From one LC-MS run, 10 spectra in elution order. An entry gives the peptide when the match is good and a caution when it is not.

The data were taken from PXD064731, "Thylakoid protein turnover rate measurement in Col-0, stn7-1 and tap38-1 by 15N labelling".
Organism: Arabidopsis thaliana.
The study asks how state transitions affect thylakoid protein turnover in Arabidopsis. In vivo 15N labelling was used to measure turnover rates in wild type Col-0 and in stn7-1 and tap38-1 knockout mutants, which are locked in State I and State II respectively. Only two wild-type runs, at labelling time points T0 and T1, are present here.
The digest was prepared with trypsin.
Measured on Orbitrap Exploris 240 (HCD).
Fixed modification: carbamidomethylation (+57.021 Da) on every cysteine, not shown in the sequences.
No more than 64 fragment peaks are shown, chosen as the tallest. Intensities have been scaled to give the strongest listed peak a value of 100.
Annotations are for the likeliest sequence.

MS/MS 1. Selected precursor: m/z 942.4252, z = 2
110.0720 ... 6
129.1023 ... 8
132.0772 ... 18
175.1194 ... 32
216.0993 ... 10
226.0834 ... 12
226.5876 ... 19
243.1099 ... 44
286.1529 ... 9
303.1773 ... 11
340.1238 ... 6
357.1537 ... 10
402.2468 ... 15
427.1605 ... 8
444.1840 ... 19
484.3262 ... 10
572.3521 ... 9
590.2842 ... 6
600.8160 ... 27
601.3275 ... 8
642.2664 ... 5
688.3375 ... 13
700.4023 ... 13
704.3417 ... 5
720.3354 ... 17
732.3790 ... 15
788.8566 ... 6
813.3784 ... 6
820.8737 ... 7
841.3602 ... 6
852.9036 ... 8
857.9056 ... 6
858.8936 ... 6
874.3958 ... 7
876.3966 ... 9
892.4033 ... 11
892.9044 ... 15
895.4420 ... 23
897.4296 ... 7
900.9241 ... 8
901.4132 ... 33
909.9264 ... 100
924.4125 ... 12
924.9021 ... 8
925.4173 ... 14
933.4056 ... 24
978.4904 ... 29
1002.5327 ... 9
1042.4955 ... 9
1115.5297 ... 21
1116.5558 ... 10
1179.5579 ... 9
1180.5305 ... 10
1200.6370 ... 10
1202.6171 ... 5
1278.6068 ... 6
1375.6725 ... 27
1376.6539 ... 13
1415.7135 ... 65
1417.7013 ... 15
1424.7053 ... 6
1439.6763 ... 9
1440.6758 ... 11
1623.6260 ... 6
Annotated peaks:
| m/z | ion |
|---|---|
| 110.07 | immonium H |
| 175.12 | y1 |
| 226.08 | b2-NH3 |
| 243.11 | b2 |
| 286.15 | y2-NH3 |
| 303.18 | y2 |
| 340.12 | b3-NH3 |
| 357.15 | b3 |
| 402.25 | y3 |
| 427.16 | b4-NH3 |
| 444.18 | b4 |
| 572.35 | y5 |
| 590.28 | y9²⁺ |
| 688.34 | y11-CH4SO²⁺ |
| 720.34 | y11²⁺ |
| 732.38 | y6 |
| 820.87 | y13²⁺ |
| 841.36 | b7 |
| 876.40 | y14-NH3²⁺ |
| 895.44 | y7 |
| 909.93 | prec-CH4SO²⁺ |
| 933.41 | prec-NH3²⁺ |
| 978.49 | y8-CH4SO |
| 1042.50 | y8 |
| 1179.56 | y9 |
| 1278.61 | y10-CH4SO |
| 1439.68 | y11 |
| 1440.68 | y11+i |
Top candidate: NQNSPYHM(+15.99)YCGIVQR with an M+1 precursor (0.99)

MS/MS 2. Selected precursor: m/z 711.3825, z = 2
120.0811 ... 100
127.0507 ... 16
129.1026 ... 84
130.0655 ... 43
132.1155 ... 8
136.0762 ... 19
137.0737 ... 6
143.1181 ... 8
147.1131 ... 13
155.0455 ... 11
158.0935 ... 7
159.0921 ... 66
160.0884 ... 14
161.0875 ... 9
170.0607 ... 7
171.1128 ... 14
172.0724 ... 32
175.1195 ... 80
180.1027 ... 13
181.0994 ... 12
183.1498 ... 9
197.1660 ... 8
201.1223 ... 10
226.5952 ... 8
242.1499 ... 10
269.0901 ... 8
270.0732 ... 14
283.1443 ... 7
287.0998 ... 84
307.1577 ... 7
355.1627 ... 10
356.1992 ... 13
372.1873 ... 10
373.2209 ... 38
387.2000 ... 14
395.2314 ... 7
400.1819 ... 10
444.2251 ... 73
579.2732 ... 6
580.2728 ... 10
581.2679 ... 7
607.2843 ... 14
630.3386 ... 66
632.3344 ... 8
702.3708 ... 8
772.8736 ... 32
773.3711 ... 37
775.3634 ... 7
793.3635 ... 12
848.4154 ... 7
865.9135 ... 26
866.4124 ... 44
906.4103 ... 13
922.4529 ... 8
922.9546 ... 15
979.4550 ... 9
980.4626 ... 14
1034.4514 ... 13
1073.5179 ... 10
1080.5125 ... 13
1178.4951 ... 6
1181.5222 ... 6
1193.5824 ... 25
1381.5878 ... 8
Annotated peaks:
| m/z | ion |
|---|---|
| 129.10 | y1-H2O |
| 147.11 | y1 |
| 159.09 | immonium W |
| 702.37 | prec-NH3²⁺ |
| 848.42 | y7 |
| 979.46 | y8 |
| 980.46 | y8+i |
| 1080.51 | y9 |
| 1193.58 | y10 |
Top candidate: KVLTMEWVEGTK with an M+1 precursor (0.75) or none of these (0.25)

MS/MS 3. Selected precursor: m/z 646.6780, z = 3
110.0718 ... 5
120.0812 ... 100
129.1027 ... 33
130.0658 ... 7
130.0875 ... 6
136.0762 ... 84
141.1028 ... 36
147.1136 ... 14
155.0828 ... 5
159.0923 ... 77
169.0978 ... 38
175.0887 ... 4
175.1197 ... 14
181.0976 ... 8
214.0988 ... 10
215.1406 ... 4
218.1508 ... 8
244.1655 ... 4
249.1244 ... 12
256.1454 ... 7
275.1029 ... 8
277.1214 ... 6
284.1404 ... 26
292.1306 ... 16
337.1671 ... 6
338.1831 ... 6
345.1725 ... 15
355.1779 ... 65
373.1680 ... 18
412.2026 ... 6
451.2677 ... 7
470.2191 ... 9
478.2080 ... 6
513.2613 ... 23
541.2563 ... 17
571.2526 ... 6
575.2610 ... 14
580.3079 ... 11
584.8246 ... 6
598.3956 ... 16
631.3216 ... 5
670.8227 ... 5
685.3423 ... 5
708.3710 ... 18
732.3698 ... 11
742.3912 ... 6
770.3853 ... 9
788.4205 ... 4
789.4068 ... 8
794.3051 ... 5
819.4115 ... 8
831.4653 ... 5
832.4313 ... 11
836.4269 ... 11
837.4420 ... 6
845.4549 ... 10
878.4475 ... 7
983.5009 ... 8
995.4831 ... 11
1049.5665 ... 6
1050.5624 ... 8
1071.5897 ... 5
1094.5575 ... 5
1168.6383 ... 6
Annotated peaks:
| m/z | ion |
|---|---|
| 110.07 | immonium H |
| 120.08 | immonium F |
| 129.10 | y1-H2O |
| 130.09 | y1-NH3 |
| 147.11 | y1 |
| 218.15 | y2 |
| 249.12 | a2 |
| 277.12 | b2 |
| 571.25 | int(PGGPFD) |
| 584.82 | y12²⁺ |
| 598.40 | y6 |
| 670.82 | b12²⁺ |
| 742.39 | a6 |
| 770.39 | b6 |
| 831.47 | y16²⁺ |
| 1071.59 | y11 |
| 1168.64 | y12 |
Top candidate: FEDKLHPGGPFDPLGLAK (0.85) or none of these (0.15)

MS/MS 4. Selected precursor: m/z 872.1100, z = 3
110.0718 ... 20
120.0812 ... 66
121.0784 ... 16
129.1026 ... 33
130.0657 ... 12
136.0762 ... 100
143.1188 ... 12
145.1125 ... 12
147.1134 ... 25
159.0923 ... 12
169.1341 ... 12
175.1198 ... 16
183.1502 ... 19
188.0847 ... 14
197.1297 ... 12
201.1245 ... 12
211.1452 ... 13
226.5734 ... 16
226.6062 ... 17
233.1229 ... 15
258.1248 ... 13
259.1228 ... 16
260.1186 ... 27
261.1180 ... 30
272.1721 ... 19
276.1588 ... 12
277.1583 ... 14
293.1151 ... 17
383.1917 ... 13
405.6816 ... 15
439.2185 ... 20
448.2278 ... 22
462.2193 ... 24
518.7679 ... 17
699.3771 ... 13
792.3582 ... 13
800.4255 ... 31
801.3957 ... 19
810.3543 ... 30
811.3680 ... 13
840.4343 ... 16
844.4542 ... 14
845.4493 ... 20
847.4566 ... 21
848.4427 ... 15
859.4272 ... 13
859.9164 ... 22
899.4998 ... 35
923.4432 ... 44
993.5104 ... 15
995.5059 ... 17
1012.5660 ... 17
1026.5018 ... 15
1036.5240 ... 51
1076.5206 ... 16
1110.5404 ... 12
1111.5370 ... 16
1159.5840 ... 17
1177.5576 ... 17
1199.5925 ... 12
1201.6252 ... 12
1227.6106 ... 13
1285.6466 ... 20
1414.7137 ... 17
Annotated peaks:
| m/z | ion |
|---|---|
| 110.07 | immonium H |
| 120.08 | immonium F |
| 129.10 | y1-H2O |
| 130.07 | y2-NH3²⁺ |
| 136.08 | immonium Y |
| 147.11 | y1 |
| 201.12 | int(VT) |
| 276.16 | y2 |
| 277.16 | int(LY) |
| 293.12 | int(YE) |
| 405.68 | b7²⁺ |
| 439.22 | y3 |
| 462.22 | b8²⁺ |
| 518.77 | b9²⁺ |
| 699.38 | y5 |
| 792.36 | b7-H2O |
| 800.43 | y6 |
| 810.35 | b7 |
| 899.50 | y7 |
| 923.44 | b8 |
| 1012.57 | y8 |
| 1036.52 | b9 |
| 1199.59 | b10 |
| 1285.65 | y11 |
| 1414.71 | y12 |
Top candidate: VHGHYSEILYEGDTLVTFIYEK with an M+1 precursor (0.99)

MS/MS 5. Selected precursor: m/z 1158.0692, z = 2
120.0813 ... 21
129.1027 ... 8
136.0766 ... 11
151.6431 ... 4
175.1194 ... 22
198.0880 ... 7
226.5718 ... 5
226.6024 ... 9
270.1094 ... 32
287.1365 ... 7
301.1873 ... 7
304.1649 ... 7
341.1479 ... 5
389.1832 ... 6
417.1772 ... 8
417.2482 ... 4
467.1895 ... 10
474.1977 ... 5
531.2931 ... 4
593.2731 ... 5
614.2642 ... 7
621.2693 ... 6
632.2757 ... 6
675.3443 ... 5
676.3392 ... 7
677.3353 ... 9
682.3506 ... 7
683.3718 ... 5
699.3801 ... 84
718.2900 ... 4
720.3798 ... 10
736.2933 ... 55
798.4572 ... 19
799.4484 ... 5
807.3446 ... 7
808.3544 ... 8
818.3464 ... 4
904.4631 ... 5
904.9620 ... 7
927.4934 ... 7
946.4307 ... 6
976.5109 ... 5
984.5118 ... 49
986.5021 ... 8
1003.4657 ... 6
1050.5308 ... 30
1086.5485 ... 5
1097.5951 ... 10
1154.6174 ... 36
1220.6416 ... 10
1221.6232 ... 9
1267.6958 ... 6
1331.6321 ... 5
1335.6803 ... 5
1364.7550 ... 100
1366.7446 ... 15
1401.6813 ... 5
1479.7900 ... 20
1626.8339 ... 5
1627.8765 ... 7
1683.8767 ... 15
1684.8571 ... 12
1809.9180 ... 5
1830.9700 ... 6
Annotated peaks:
| m/z | ion |
|---|---|
| 120.08 | immonium F |
| 175.12 | y1 |
| 198.09 | b3-H2O |
| 270.11 | int(PGD) |
| 287.14 | y2-NH3 |
| 304.16 | y2 |
| 341.15 | int(APGD) |
| 417.18 | int(PGDF) |
| 417.25 | y3 |
| 467.19 | b6-H2O |
| 474.20 | int(PGDFG) |
| 531.29 | y4 |
| 614.26 | b7-H2O |
| 621.27 | int(PGDFGF) |
| 632.28 | b7 |
| 682.35 | y6-NH3 |
| 699.38 | y6 |
| 798.46 | y7 |
| 818.35 | b9-H2O |
| 927.49 | y8 |
| 984.51 | y9 |
| 1050.53 | y20²⁺ |
| 1097.60 | y10 |
| 1154.62 | y11 |
| 1267.70 | y12 |
| 1331.63 | b14 |
| 1364.76 | y13 |
| 1479.79 | y14 |
| 1626.83 | y15 |
| 1683.88 | y16 |
| 1830.97 | y17 |
Top candidate: GSAPGDFGFDPLGLGEVPANLER (0.99)

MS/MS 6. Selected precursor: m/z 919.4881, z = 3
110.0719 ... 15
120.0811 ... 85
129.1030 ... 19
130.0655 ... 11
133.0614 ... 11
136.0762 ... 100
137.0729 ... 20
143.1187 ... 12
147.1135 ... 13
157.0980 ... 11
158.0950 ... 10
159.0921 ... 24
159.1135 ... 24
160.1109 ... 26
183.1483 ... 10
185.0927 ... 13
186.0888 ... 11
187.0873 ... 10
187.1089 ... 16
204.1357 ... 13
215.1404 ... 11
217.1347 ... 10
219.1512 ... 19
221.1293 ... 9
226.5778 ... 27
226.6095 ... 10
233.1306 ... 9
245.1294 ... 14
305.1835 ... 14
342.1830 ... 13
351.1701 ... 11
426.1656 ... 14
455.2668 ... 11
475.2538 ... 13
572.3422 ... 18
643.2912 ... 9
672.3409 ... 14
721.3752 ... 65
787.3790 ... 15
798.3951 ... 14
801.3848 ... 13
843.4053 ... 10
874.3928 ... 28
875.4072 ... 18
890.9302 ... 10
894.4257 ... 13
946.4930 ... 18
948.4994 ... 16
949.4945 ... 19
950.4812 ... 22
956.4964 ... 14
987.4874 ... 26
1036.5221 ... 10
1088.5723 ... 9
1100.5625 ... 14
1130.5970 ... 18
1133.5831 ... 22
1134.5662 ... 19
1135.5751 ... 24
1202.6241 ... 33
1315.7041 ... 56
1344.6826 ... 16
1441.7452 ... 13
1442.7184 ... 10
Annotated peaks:
| m/z | ion |
|---|---|
| 110.07 | immonium H |
| 120.08 | immonium F |
| 129.10 | y1-H2O |
| 136.08 | immonium Y |
| 147.11 | y1 |
| 187.11 | y2-NH3 |
| 204.14 | y2 |
| 215.14 | int(IT) |
| 217.13 | int(PF-CO) |
| 219.15 | a2 |
| 245.13 | int(PF) |
| 305.18 | y3 |
| 342.18 | int(PPF) |
| 455.27 | int(LPPF) |
| 672.34 | y6 |
| 721.38 | y13²⁺ |
| 874.39 | y8 |
| 987.49 | y9 |
| 1088.57 | b9 |
| 1100.56 | y10 |
| 1133.58 | y20-H2O²⁺ |
| 1202.62 | b10 |
| 1315.70 | b11 |
| 1344.68 | y12 |
| 1441.75 | y13 |
Top candidate: FVLITVHDYNLPPFILSN(+0.98)GYFTGK (0.90)

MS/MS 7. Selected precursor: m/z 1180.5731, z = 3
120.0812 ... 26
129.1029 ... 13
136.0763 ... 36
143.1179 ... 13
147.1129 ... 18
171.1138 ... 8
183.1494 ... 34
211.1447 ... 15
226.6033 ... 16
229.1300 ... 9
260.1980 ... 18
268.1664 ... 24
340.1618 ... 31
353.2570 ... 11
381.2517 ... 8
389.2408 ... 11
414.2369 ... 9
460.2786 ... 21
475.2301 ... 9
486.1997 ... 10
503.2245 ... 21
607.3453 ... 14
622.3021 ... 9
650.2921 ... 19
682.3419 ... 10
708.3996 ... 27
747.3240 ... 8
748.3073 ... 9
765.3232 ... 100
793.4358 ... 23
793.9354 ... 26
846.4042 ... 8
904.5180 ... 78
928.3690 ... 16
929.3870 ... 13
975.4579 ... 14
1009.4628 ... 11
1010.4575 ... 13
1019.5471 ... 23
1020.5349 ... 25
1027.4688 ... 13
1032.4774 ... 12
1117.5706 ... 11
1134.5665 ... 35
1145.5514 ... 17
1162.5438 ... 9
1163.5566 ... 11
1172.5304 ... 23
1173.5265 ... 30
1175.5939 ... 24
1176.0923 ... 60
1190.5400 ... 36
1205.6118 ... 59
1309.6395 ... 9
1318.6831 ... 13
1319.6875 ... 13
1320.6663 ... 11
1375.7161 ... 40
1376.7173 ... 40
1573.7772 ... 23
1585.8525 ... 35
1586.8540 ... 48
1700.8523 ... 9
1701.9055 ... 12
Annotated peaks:
| m/z | ion |
|---|---|
| 120.08 | immonium F |
| 129.10 | y1-H2O |
| 136.08 | immonium Y |
| 143.12 | a2 |
| 147.11 | y1 |
| 171.11 | b2 |
| 183.15 | int(PL-CO) |
| 211.14 | int(PL) |
| 260.20 | y2 |
| 268.17 | int(PLG) |
| 340.16 | int(PGGQ) |
| 381.25 | int(PLGL) |
| 389.24 | y3 |
| 460.28 | y4 |
| 503.22 | int(PGGQY) |
| 607.35 | y5 |
| 650.29 | int(PGGQYF) |
| 708.40 | y6 |
| 793.44 | y15²⁺ |
| 793.94 | y15²⁺+i |
| 904.52 | y8 |
| 1009.46 | b11-H2O |
| 1010.46 | b11-NH3 |
| 1019.55 | y9 |
| 1027.47 | b11 |
| 1134.57 | y10 |
| 1162.54 | a12 |
| 1163.56 | a12+i |
| 1172.53 | b12-H2O |
| 1173.53 | b12-NH3 |
| 1175.59 | y22²⁺ |
| 1176.09 | y22²⁺+i |
| 1190.54 | b12 |
| 1205.61 | y11 |
| 1318.68 | y12 |
| 1319.69 | y12+i |
| 1375.72 | y13 |
| 1376.72 | y13+i |
| 1585.85 | y15 |
| 1586.85 | y15+i |
Top candidate: GLDGVGEGNDLYPGGQYFDPLGLADDPVTFAELK (0.99)

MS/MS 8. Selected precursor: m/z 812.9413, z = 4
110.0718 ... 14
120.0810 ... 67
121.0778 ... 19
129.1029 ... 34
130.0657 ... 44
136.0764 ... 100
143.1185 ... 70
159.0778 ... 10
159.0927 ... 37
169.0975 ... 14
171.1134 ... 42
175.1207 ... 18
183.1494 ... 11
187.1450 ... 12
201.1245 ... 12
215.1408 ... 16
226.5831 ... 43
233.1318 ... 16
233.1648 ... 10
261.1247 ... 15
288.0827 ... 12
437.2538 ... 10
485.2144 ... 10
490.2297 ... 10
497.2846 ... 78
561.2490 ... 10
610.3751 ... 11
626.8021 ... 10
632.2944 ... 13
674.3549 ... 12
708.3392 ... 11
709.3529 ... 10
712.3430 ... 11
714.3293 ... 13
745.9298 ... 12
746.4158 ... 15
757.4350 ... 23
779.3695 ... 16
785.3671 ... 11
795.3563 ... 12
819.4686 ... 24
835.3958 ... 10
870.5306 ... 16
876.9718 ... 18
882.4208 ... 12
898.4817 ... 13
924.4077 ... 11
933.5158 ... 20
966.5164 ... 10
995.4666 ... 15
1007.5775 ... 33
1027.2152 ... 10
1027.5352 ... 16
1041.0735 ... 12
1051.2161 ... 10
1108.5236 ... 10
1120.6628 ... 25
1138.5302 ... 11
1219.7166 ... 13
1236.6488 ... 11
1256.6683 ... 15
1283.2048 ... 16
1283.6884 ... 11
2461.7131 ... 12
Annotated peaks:
| m/z | ion |
|---|---|
| 110.07 | immonium H |
| 120.08 | immonium F |
| 143.12 | a2 |
| 159.09 | immonium W |
| 171.11 | b2 |
| 175.12 | y1 |
| 187.15 | int(TL-CO) |
| 215.14 | int(TL) |
| 485.21 | int(PNSW) |
| 497.28 | y4 |
| 610.38 | y5 |
| 626.80 | b12-NH3²⁺ |
| 745.93 | y13²⁺ |
| 757.44 | y6 |
| 819.47 | y14²⁺ |
| 870.53 | y7 |
| 876.97 | y15²⁺ |
| 933.52 | y16²⁺ |
| 1007.58 | y8 |
| 1120.66 | y9 |
| 1219.72 | y10 |
Top candidate: VANGDVKPNSWTLLDFGDVVIHLFLPPQR with an M+1 precursor (0.55) or VAN(+0.98)GDVKPNSWTLLDFGDVVIHLFLPPQR (0.30) or VANGDVKPN(+0.98)SWTLLDFGDVVIHLFLPPQR (0.05)
A deamidated peptide is hard to tell from a heavier isotope of the unmodified one.

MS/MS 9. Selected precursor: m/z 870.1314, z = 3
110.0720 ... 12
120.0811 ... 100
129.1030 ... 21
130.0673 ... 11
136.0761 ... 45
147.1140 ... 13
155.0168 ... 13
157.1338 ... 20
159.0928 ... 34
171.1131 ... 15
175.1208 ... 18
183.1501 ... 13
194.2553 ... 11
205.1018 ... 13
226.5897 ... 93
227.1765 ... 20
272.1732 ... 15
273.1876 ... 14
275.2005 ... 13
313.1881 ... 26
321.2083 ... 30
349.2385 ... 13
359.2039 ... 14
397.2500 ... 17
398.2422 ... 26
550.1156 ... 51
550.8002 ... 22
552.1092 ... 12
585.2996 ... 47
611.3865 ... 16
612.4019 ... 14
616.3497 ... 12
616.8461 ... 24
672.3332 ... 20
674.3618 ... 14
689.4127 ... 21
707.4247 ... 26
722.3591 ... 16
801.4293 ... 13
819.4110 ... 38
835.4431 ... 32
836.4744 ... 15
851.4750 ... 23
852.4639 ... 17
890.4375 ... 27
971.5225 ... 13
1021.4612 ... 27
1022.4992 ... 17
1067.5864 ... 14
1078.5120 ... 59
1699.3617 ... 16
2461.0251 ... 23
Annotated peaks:
| m/z | ion |
|---|---|
| 120.08 | immonium F |
| 175.12 | y1 |
| 272.17 | y2 |
| 359.20 | y3 |
| 397.25 | int(VIPS) |
| 585.30 | y5 |
| 672.33 | y6 |
| 722.36 | b7 |
| 819.41 | y7 |
| 835.44 | b8 |
| 890.44 | y8 |
| 1021.46 | y9 |
| 1078.51 | y10 |
Top candidate: TM(+15.99)FGVAVIPSVLLAIGMAFSPESPR with an M+2 precursor (0.90)

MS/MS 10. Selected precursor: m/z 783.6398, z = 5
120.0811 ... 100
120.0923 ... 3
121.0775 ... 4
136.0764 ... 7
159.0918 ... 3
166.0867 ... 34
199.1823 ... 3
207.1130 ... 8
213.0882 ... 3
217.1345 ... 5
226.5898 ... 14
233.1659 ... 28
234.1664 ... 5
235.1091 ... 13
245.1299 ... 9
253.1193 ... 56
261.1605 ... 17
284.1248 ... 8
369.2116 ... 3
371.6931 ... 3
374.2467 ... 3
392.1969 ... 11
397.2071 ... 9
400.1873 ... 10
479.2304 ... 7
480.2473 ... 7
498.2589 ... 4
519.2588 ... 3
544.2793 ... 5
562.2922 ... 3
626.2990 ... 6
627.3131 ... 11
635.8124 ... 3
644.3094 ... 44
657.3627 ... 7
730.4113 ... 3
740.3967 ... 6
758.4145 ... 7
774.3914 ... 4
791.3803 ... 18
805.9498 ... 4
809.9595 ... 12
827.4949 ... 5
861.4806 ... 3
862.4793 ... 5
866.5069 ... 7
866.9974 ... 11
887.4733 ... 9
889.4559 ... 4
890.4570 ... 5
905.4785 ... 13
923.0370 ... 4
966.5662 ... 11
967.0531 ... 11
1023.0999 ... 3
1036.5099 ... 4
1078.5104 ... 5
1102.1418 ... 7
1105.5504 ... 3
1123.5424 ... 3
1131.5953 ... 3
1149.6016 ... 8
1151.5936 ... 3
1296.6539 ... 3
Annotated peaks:
| m/z | ion |
|---|---|
| 120.08 | immonium F |
| 136.08 | immonium Y |
| 159.09 | immonium W |
| 374.25 | int(LFL) |
| 809.96 | y13²⁺ |
| 827.49 | y6 |
| 866.51 | y14²⁺ |
| 923.04 | y15²⁺ |
| 966.57 | y16²⁺ |
| 1023.10 | y17²⁺ |
| 1078.51 | b10 |
| 1102.14 | y19²⁺ |
Top candidate: TNEDLYTGALFLLFLSALSLIGGWLHLQPKW(+15.99)KPR (0.35) or none of these (0.65)